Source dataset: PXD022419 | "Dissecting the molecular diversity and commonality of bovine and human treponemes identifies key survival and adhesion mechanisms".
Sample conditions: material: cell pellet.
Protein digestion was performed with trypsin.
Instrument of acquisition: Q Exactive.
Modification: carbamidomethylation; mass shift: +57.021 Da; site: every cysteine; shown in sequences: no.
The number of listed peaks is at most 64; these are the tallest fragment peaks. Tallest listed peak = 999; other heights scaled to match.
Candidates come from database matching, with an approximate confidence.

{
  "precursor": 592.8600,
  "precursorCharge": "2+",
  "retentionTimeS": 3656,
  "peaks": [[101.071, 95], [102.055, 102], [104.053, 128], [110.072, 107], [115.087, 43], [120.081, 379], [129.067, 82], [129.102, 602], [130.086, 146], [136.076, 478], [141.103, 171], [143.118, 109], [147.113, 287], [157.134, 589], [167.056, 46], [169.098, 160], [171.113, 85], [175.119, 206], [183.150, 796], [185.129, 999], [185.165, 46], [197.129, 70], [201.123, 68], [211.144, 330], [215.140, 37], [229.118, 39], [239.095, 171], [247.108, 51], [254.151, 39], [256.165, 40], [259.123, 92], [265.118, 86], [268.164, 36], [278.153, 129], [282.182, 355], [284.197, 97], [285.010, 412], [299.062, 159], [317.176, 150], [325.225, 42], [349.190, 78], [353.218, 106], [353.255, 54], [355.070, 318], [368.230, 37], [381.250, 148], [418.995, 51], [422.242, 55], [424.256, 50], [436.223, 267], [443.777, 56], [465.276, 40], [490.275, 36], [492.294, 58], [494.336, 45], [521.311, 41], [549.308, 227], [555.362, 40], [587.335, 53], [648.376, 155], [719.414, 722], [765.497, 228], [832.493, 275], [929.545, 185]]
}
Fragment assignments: imm(M) at 104.053, y(1)-H2O at 129.102, y(1)-NH3 at 130.086, y(1) at 147.113, a(2) at 157.134, b(2) at 185.129, b(3) at 256.165, y(2) at 278.153, int API at 282.182, int IAV at 284.197, a(4) at 325.225, y(3) at 349.190, b(4) at 353.218, int PIAV at 381.250, y(4) at 436.223, y(9)^2 at 465.276, int PIAVL at 494.336, y(5) at 549.308, y(6) at 648.376, y(7) at 719.414, y(8) at 832.493, y(9) at 929.545
Best match: LAAPIAVLSAMK (near certain)
Modifications: none
Formula: C54H97N13O14S
Precursor error: +4.7 ppm
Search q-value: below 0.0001
Observed mass: 1183.705 Da
Stretches of unproven order: L1-A2